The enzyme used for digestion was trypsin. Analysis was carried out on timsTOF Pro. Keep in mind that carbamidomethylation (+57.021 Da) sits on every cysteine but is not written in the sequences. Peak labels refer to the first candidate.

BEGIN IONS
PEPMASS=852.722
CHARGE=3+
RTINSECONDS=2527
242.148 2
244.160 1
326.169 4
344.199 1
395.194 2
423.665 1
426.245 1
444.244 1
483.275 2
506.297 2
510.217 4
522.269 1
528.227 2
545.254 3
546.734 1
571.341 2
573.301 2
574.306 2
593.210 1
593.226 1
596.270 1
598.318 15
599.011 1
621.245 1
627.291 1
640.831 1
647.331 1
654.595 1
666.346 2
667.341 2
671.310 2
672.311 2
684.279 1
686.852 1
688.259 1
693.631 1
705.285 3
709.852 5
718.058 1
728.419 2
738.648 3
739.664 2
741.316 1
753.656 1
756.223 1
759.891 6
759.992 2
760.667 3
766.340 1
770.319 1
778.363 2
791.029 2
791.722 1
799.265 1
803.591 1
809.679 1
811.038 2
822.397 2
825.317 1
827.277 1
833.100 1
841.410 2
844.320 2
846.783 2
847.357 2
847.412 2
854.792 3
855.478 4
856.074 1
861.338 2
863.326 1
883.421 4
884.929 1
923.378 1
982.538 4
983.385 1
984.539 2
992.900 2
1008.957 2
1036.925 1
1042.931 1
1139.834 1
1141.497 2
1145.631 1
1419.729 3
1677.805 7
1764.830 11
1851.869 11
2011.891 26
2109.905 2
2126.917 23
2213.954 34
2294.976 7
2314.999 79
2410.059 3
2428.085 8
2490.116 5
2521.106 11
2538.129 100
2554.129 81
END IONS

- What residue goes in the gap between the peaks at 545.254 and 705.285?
  Between the peaks lies a gap of 160.031, matching cysteine (C) with carbamidomethylation, for which the residue mass is 160.031.

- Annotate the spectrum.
  444.244 y4, 598.318 y6 +PG, 982.538 y9 +QQK, 573.301 y10²⁺ +Y, 666.346 y11²⁺ +W, 709.852 y12²⁺ +S, 1677.805 y14 +CV, 1764.830 y15 +S, 1851.869 y16 +S, 2011.891 y17 +C, 2126.917 y18 +D, 2213.954 y19 +S, 2314.999 y20 +T, 2428.085 y21 +L, 242.148 b2 +QL, 545.254 b5 +TSD, 705.285 b6 +C, 2410.059 b21, 2109.905 y18-NH3, 326.169 b3-NH3, 528.227 b5-NH3, 688.259 b6-NH3, 861.338 b8-H2O, 2294.976 b20-H2O

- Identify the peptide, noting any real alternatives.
  QLTSDCSSCVSWYQQKPGEAPK [0.99]

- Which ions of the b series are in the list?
  b2, b5, b6 and b21.

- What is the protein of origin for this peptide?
  Ig-like domain-containing protein (A0A8C2G667, Cyprinus carpio), residues 47 to 68; number of other genes with the same peptide: 1.

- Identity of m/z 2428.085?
  At m/z 2428.085: y21, corresponding to the last 21 residues (LTSDCSSCVSWYQQKPGEAPK), charge 1+.